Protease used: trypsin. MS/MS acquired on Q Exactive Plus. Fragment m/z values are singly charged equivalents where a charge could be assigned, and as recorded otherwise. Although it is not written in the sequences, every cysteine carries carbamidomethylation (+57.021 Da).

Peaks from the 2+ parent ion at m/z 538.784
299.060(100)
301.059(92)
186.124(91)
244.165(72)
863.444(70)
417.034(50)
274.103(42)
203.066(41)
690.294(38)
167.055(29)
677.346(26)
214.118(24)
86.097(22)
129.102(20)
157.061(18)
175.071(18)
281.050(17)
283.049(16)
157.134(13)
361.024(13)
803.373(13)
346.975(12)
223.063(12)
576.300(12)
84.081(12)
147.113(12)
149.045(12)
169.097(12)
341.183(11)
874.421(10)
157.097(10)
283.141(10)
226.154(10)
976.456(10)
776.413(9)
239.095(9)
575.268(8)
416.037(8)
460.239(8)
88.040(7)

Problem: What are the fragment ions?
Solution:
- Imm-K-NH3, 84.081
- y1-H2O, 129.102
- y1, 147.113
- a2, 186.124
- b2, 214.118
- b3-H2O, 283.141
- y6, 576.300
- y7, 677.346
- y8, 776.413
- y9, 863.444

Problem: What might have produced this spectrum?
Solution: NVSVTGAETAK
ID confidence: firm, 99%

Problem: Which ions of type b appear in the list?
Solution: b2.